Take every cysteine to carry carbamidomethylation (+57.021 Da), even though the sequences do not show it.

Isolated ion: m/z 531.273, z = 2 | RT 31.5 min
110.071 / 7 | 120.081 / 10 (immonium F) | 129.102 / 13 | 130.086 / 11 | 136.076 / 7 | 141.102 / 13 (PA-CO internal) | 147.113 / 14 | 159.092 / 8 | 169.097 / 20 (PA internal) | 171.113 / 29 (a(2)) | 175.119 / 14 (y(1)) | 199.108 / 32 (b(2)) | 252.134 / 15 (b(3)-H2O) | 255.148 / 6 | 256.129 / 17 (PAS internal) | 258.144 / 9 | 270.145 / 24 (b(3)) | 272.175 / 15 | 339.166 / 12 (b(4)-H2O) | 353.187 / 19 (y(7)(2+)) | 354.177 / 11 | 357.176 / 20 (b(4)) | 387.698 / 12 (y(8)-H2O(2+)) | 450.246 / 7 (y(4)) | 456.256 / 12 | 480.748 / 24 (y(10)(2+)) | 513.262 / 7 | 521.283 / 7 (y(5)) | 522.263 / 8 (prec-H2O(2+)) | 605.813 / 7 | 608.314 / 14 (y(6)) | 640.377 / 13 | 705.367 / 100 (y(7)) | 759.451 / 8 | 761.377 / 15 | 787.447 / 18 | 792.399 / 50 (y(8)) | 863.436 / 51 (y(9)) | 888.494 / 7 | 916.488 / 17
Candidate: TPASPSAGFAR, confident, 99%
Modifications: none
Calculated mass: 1060.5302 Da
Matched intensity: 71%
Cleavages seen: 8 of 10
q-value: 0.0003
Taxon: Phaffia rhodozyma
Neutral mass: 1060.531 Da

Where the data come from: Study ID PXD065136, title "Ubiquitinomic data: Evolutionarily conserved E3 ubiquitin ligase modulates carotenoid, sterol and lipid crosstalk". Derived from Phaffia rhodozyma. Sample conditions: strain: CBS 6938; genotype: wild type; material: cells; time: 12 h culture; extract: K-ε-GG ubiquitin remnant peptide enrichment. The digesting enzyme was trypsin. Instrument = Q Exactive HF-X; fragmentation = HCD.